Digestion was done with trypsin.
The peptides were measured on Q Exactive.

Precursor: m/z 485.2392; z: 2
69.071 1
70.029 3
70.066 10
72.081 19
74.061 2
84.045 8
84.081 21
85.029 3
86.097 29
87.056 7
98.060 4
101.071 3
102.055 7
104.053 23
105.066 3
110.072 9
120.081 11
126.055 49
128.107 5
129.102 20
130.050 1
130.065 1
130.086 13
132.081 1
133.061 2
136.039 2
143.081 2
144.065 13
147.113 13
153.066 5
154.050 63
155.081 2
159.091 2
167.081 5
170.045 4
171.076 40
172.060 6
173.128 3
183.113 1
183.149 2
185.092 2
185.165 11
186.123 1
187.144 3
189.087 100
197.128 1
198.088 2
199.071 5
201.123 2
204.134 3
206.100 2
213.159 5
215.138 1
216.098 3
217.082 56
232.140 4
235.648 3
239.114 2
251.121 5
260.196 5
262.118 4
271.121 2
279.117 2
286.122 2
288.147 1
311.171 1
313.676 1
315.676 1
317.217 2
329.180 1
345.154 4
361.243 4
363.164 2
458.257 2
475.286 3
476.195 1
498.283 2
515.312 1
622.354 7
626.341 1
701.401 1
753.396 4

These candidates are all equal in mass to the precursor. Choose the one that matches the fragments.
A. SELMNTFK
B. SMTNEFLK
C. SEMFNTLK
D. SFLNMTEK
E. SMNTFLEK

C fits best. Matched b and y ions by option: 3 for A, 2 for B, 7 for C, 1 for D and 1 for E.

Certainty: almost certain, 99%
Matched peaks:
- T immonium, 74.061
- E-H2O immonium, 84.045
- K-NH3 immonium, 84.081
- L/I immonium, 86.097
- N immonium, 87.056
- E immonium, 102.055
- M immonium, 104.053
- F immonium, 120.081
- y1-H2O, 129.102
- y1-NH3, 130.086
- y1, 147.113
- TL-CO internal, 187.144
- a2, 189.087
- TL-H2O internal, 197.128
- NT-H2O internal, 198.088
- b2-H2O, 199.071
- TL internal, 215.138
- NT internal, 216.098
- b2, 217.082
- MF-CO internal, 251.121
- y2, 260.196
- FN internal, 262.118
- MF internal, 279.117
- NTL-H2O internal, 311.171
- NTL internal, 329.180
- FNT-H2O internal, 345.154
- y3, 361.243
- FNT internal, 363.164
- y4-NH3, 458.257
- y4, 475.286
- y5, 622.354
- y6, 753.396